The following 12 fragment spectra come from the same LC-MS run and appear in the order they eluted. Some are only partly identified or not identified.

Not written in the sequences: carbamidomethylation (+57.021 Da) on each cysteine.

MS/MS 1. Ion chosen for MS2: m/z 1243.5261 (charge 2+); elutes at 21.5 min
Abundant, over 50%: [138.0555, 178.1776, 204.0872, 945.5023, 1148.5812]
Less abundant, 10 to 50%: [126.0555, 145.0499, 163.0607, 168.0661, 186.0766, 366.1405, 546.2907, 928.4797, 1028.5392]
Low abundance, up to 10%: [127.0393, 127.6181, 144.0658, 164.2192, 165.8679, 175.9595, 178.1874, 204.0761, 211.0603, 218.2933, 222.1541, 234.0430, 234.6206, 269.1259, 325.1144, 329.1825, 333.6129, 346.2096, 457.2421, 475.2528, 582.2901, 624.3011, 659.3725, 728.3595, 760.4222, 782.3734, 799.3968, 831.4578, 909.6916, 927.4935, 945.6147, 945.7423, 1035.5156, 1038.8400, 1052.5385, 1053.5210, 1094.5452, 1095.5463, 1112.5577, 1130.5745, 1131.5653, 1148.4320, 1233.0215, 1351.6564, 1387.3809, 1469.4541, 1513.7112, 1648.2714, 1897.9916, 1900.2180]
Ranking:
  N(HexNAc2Hex7)ATLAEQAK (probable, 90%)
Modifications: an N-glycan of composition HexNAc2Hex7 on N1
Precursor mass error: +6.6 ppm
Share of listed intensity explained: 64%
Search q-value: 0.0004
Precursor neutral mass: 2485.038 Da
Peak labels: 346.2096 (y3 +QAK) | 475.2528 (y4 +E) | 546.2907 (y5 +A) | 659.3725 (y6 +L) | 760.4222 (y7 +T) | 831.4578 (y8 +A) | 728.3595 (b7) | 799.3968 (b8 +A) | 329.1825 (y3-NH3) | 457.2421 (y4-H2O) | 269.1259 (b3-H2O) | 582.2901 (b6-H2O) | 782.3734 (b8-NH3) | 138.0555 (HexNAc fragment) | 144.0658 (HexNAc fragment) | 168.0661 (HexNAc-2H2O) | 186.0766 (HexNAc-H2O) | 204.0872 (HexNAc) | 366.1405 (HexHexNAc) | 945.5023 (Y0) | 1148.5812 (Y1) | 1351.6564 (Y2) | 1513.7112 (Y3)

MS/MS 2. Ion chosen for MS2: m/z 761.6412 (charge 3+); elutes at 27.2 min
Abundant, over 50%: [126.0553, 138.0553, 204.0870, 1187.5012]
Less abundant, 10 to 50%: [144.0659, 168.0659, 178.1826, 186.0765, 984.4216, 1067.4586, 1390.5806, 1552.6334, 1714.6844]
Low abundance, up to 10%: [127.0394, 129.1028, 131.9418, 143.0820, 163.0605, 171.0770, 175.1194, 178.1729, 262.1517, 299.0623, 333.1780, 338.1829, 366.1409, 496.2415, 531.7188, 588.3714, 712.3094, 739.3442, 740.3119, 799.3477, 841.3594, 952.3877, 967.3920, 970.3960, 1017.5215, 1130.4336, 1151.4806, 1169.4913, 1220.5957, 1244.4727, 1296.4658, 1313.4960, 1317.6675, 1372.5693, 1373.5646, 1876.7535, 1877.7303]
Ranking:
  N(HexNAc4Hex3)ASNMEYR (probable, 90%)
Modifications: an N-glycan of composition HexNAc4Hex3 on N1
Precursor mass error: +5.6 ppm
Share of listed intensity explained: 72%
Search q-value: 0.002
Precursor neutral mass: 2281.902 Da
Peak labels: 175.1194 (y1 +R) | 338.1829 (y2 +Y) | 712.3094 (y5 +NME) | 799.3477 (y6 +S) | 138.0553 (HexNAc fragment) | 144.0659 (HexNAc fragment) | 168.0659 (HexNAc-2H2O) | 186.0765 (HexNAc-H2O) | 204.0870 (HexNAc) | 366.1409 (HexHexNAc) | 984.4216 (Y0) | 1187.5012 (Y1) | 1390.5806 (Y2) | 1552.6334 (Y3) | 1714.6844 (Y4) | 1876.7535 (Y5)

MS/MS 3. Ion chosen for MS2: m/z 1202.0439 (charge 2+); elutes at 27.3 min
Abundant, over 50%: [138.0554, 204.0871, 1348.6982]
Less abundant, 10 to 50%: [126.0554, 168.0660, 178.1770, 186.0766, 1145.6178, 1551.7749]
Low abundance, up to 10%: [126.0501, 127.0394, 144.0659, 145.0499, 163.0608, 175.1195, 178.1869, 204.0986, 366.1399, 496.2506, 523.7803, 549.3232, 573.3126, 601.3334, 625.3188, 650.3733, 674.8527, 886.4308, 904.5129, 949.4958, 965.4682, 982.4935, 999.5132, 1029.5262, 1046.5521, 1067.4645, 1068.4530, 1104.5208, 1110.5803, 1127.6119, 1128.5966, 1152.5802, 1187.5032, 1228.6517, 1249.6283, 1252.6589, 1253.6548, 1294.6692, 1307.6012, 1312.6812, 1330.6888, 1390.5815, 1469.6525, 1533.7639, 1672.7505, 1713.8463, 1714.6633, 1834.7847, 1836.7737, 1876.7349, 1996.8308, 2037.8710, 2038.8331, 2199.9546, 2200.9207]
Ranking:
  VPGN(HexNAc3Hex4)QTSTTLK (probable, 90%)
Modifications: an N-glycan of composition HexNAc3Hex4 on N4
Precursor mass error: +6.3 ppm
Share of listed intensity explained: 66%
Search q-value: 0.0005
Precursor neutral mass: 2402.073 Da
Peak labels: 549.3232 (y5) | 650.3733 (y6 +T) | 949.4958 (y9 +GNQ) | 1046.5521 (y10 +P) | 523.7803 (y10²⁺) | 496.2506 (b5) | 886.4308 (b9) | 999.5132 (b10 +L) | 1029.5262 (y10-NH3) | 982.4935 (b10-NH3) | 138.0554 (HexNAc fragment) | 144.0659 (HexNAc fragment) | 168.0660 (HexNAc-2H2O) | 186.0766 (HexNAc-H2O) | 204.0871 (HexNAc) | 366.1399 (HexHexNAc) | 573.3126 (Y0²⁺) | 674.8527 (Y1²⁺) | 1145.6178 (Y0) | 1348.6982 (Y1) | 1551.7749 (Y2) | 1713.8463 (Y3)

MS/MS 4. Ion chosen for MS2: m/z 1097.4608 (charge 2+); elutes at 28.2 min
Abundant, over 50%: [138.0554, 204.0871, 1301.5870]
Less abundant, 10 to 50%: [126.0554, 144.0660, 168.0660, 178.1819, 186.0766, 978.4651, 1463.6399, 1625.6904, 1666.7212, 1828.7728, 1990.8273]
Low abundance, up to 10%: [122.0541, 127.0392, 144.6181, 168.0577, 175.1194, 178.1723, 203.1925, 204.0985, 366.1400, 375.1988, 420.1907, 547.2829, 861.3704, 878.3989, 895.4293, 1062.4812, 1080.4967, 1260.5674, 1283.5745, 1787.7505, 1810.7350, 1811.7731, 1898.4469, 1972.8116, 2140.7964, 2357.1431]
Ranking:
  SFN(HexNAc4Hex3)ATAER (probable, 90%)
Modifications: an N-glycan of composition HexNAc4Hex3 on N3
Precursor mass error: +5.3 ppm
Share of listed intensity explained: 61%
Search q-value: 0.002
Precursor neutral mass: 2192.907 Da
Peak labels: 175.1194 (y1 +R) | 375.1988 (y3 +AE) | 547.2829 (y5 +AT) | 420.1907 (b4) | 138.0554 (HexNAc fragment) | 144.0660 (HexNAc fragment) | 168.0660 (HexNAc-2H2O) | 186.0766 (HexNAc-H2O) | 204.0871 (HexNAc) | 366.1400 (HexHexNAc) | 895.4293 (Y0) | 1301.5870 (Y2) | 1463.6399 (Y3) | 1625.6904 (Y4) | 1787.7505 (Y5)

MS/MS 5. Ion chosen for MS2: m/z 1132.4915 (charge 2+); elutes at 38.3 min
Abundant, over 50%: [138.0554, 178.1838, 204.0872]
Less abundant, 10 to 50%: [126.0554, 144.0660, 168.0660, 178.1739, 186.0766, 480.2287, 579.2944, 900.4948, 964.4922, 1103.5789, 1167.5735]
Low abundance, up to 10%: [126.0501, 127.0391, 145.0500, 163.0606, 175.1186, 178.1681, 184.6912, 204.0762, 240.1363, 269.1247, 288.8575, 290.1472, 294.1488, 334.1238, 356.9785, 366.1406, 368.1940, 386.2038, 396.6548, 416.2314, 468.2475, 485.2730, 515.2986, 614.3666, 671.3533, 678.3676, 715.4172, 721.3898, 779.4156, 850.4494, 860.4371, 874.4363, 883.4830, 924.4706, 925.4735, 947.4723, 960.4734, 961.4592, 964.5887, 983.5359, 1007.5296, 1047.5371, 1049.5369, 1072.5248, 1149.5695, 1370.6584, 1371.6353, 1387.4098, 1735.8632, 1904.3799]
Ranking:
  N(HexNAc4Hex3)ATVVWM(ox)K picked at isotope +1 (probable, 90%)
Modifications: an N-glycan of composition HexNAc4Hex3 on N1 and oxidation on M7
Share of listed intensity explained: 58%
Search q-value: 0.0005
Precursor neutral mass: 2262.968 Da (M+1 peak)
Peak labels: 294.1488 (y2 +M(ox)K) | 480.2287 (y3 +W) | 579.2944 (y4 +V) | 678.3676 (y5 +V) | 779.4156 (y6 +T) | 850.4494 (y7 +A) | 386.2038 (b4) | 485.2730 (b5 +V) | 671.3533 (b6 +W) | 416.2314 (y3-CH4SO) | 515.2986 (y4-CH4SO) | 614.3666 (y5-CH4SO) | 715.4172 (y6-CH4SO) | 269.1247 (b3-H2O) | 368.1940 (b4-H2O) | 468.2475 (b5-NH3) | 138.0554 (HexNAc fragment) | 144.0660 (HexNAc fragment) | 168.0660 (HexNAc-2H2O) | 186.0766 (HexNAc-H2O) | 204.0872 (HexNAc) | 366.1406 (HexHexNAc) | 964.4922 (Y0) | 1167.5735 (Y1) | 1370.6584 (Y2) | 334.1238 (internal-WM(ox))

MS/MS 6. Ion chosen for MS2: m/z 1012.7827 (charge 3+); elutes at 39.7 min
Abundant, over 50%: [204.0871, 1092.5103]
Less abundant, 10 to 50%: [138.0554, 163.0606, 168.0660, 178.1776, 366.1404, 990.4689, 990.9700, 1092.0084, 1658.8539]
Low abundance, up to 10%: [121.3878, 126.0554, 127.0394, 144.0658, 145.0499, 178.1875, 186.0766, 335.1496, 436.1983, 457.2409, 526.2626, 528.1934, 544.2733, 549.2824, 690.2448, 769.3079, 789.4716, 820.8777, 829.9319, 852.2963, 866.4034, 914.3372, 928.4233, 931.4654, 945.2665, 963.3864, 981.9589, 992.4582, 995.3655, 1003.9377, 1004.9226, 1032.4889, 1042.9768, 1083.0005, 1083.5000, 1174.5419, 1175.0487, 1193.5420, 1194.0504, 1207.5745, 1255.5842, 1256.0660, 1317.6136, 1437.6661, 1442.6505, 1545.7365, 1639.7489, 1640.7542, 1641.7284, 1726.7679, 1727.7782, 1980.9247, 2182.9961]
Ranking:
  VTQQSPTSM(ox)NQVNLTCR plus an N-glycan near 1054 Da; its composition is open, taking the precursor as the M+2 isotope peak (probable, 90%)
Precursor neutral mass: 3035.326 Da
Peak labels: 335.1496 (y2 +CR) | 436.1983 (y3 +T) | 549.2824 (y4 +L) | 457.2409 (b4) | 544.2733 (b5 +S) | 1317.6136 (b12) | 526.2626 (b5-H2O) | 138.0554 (HexNAc fragment) | 144.0658 (HexNAc fragment) | 168.0660 (HexNAc-2H2O) | 186.0766 (HexNAc-H2O) | 204.0871 (HexNAc) | 366.1404 (HexHexNAc) | 528.1934 (Hex2HexNAc) | 990.4689 (Y0²⁺) | 1092.0084 (Y1²⁺) | 1193.5420 (Y2²⁺) | 2182.9961 (Y1) | 990.9700 (Y0²⁺ iso1) | 1092.5103 (Y1²⁺ iso1) | 1194.0504 (Y2²⁺ iso1)

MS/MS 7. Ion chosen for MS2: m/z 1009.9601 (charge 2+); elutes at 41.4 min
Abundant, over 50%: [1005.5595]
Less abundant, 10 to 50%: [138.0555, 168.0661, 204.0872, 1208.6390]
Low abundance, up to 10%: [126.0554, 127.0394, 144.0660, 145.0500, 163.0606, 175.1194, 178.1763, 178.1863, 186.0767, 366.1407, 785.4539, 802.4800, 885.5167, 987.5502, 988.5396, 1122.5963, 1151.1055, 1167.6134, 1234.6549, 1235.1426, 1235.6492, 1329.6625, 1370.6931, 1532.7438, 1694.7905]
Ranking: no reliable match
Precursor neutral mass: 2017.906 Da

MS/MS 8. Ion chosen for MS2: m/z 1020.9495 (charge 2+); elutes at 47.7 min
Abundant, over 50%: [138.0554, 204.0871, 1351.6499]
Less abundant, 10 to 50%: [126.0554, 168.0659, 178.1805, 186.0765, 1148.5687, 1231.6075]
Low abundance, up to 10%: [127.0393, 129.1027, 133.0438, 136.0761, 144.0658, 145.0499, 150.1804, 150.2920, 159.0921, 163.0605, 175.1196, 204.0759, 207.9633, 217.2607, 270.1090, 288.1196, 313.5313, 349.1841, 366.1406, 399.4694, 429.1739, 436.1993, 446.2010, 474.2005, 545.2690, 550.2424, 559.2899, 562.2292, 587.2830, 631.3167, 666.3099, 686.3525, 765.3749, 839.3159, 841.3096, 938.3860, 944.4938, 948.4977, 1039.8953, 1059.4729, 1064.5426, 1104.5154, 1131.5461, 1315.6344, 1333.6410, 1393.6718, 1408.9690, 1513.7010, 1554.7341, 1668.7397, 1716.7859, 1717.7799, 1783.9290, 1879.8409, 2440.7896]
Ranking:
  GTEWLVN(HexNAc2Hex3)SSR (probable, 90%)
Modifications: an N-glycan of composition HexNAc2Hex3 on N7
Precursor mass error: +2.5 ppm
Share of listed intensity explained: 66%
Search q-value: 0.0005
Precursor neutral mass: 2039.884 Da
Peak labels: 175.1196 (y1 +R) | 349.1841 (y3 +SS) | 288.1196 (b3 +GTE) | 474.2005 (b4 +W) | 587.2830 (b5 +L) | 686.3525 (b6 +V) | 446.2010 (y4-NH3) | 545.2690 (y5-NH3) | 270.1090 (b3-H2O) | 559.2899 (a5) | 138.0554 (HexNAc fragment) | 144.0658 (HexNAc fragment) | 168.0659 (HexNAc-2H2O) | 186.0765 (HexNAc-H2O) | 204.0871 (HexNAc) | 366.1406 (HexHexNAc) | 1148.5687 (Y0) | 1351.6499 (Y1) | 1554.7341 (Y2) | 1716.7859 (Y3) | 159.0921 (imm W) | 1717.7799 (Y3 iso1)

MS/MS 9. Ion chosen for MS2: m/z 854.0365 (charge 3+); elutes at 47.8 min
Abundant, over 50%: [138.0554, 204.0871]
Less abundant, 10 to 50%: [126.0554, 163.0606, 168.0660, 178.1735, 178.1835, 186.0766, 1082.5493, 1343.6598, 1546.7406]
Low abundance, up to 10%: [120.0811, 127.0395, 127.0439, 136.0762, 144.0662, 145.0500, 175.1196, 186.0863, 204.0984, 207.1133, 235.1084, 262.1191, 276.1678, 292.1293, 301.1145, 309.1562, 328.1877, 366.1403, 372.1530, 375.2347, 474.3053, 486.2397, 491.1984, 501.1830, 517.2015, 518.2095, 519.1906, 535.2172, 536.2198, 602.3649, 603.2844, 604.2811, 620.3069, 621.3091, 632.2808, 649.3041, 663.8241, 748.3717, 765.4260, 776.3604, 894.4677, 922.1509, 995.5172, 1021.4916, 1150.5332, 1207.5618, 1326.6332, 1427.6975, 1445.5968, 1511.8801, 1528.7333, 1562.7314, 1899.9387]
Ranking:
  FN(HexNAc2Hex5)STEYQVVTR (probable, 90%)
Modifications: an N-glycan of composition HexNAc2Hex5 on N2
Precursor mass error: +5.1 ppm
Share of listed intensity explained: 62%
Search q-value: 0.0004
Precursor neutral mass: 2559.088 Da
Peak labels: 175.1196 (y1 +R) | 276.1678 (y2 +T) | 375.2347 (y3 +V) | 474.3053 (y4 +V) | 602.3649 (y5 +Q) | 765.4260 (y6 +Y) | 894.4677 (y7 +E) | 995.5172 (y8 +T) | 1082.5493 (y9 +S) | 262.1191 (b2 +FN) | 138.0554 (HexNAc fragment) | 144.0662 (HexNAc fragment) | 168.0660 (HexNAc-2H2O) | 186.0766 (HexNAc-H2O) | 204.0871 (HexNAc) | 366.1403 (HexHexNAc) | 1343.6598 (Y0) | 1546.7406 (Y1) | 292.1293 (internal-YQ) | 120.0811 (imm F) | 136.0762 (imm Y)

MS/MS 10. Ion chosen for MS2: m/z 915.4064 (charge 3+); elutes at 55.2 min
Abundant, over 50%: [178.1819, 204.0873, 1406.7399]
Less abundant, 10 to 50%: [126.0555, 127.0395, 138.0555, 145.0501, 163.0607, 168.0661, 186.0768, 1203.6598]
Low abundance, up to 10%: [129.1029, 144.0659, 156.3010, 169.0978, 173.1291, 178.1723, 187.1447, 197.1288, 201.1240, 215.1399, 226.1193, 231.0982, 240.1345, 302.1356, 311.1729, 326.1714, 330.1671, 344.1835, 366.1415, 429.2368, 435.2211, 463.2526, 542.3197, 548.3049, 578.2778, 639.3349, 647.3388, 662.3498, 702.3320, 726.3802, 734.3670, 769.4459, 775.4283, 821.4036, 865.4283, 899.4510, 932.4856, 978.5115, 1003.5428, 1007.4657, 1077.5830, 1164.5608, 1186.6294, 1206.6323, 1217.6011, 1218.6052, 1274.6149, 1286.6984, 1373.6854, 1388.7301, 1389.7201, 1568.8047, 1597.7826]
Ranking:
  SLEVLN(HexNAc2Hex7)LSSNK (probable, 90%)
Modifications: an N-glycan of composition HexNAc2Hex7 on N6
Precursor mass error: +6.6 ppm
Share of listed intensity explained: 52%
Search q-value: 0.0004
Precursor neutral mass: 2743.197 Da
Peak labels: 435.2211 (y4) | 548.3049 (y5 +L) | 662.3498 (y6 +N) | 775.4283 (y7 +L) | 1003.5428 (y9 +EV) | 201.1240 (b2 +SL) | 330.1671 (b3 +E) | 429.2368 (b4 +V) | 542.3197 (b5 +L) | 769.4459 (b7 +NL) | 129.1029 (y1-H2O) | 639.3349 (b6-NH3) | 173.1291 (a2) | 138.0555 (HexNAc fragment) | 144.0659 (HexNAc fragment) | 168.0661 (HexNAc-2H2O) | 186.0768 (HexNAc-H2O) | 204.0873 (HexNAc) | 366.1415 (HexHexNAc) | 1203.6598 (Y0) | 1406.7399 (Y1)

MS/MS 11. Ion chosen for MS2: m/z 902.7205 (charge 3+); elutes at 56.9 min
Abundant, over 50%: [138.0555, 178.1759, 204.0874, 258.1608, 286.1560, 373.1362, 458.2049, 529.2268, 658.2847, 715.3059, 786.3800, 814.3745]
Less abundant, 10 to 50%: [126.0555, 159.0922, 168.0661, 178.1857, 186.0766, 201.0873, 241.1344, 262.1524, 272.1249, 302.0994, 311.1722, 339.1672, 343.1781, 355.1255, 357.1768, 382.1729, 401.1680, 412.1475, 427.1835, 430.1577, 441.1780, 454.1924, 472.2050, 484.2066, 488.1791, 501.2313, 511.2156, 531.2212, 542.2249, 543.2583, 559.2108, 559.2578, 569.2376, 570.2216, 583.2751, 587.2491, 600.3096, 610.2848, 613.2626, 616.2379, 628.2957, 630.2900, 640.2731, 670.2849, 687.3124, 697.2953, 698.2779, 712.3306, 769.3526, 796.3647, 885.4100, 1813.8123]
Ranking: none found
Precursor neutral mass: 2705.140 Da

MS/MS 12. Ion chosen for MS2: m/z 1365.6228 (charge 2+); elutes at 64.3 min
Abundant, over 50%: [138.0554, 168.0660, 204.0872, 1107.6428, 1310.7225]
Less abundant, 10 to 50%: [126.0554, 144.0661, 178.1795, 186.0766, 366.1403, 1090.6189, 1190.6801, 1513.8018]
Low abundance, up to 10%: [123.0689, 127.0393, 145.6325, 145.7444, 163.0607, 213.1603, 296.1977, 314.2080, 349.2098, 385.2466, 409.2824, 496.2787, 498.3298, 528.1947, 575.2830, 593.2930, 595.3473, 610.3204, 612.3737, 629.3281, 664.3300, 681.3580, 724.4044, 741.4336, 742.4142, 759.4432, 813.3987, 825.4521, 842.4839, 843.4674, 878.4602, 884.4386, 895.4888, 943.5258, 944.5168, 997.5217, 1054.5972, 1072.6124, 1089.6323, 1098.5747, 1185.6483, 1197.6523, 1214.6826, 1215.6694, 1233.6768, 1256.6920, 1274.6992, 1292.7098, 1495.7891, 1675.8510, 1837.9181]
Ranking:
  VLTLAN(HexNAc4Hex5)FTTK (probable, 90%)
Modifications: an N-glycan of composition HexNAc4Hex5 on N6
Precursor mass error: +5.8 ppm
Share of listed intensity explained: 79%
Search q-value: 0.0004
Precursor neutral mass: 2729.231 Da
Peak labels: 349.2098 (y3 +TTK) | 496.2787 (y4 +F) | 610.3204 (y5 +N) | 681.3580 (y6 +A) | 895.4888 (y8 +TL) | 213.1603 (b2 +VL) | 314.2080 (b3 +T) | 498.3298 (b5 +LA) | 612.3737 (b6 +N) | 759.4432 (b7 +F) | 593.2930 (y5-NH3) | 664.3300 (y6-NH3) | 878.4602 (y8-NH3) | 296.1977 (b3-H2O) | 409.2824 (b4-H2O) | 595.3473 (b6-NH3) | 741.4336 (b7-H2O) | 742.4142 (b7-NH3) | 842.4839 (b8-H2O) | 843.4674 (b8-NH3) | 943.5258 (b9-H2O) | 944.5168 (b9-NH3) | 138.0554 (HexNAc fragment) | 144.0661 (HexNAc fragment) | 168.0660 (HexNAc-2H2O) | 186.0766 (HexNAc-H2O) | 204.0872 (HexNAc) | 366.1403 (HexHexNAc) | 528.1947 (Hex2HexNAc) | 1107.6428 (Y0) | 1310.7225 (Y1) | 1513.8018 (Y2) | 1675.8510 (Y3) | 1837.9181 (Y4)

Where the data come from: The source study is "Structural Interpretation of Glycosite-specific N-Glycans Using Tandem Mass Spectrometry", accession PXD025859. Recorded for this sample: organism: Mus musculus; material: brain; treatment: fucosidase. The protein sample was treated with trypsin for digestion. Spectra from Orbitrap Fusion Lumos, fragmentation method HCD.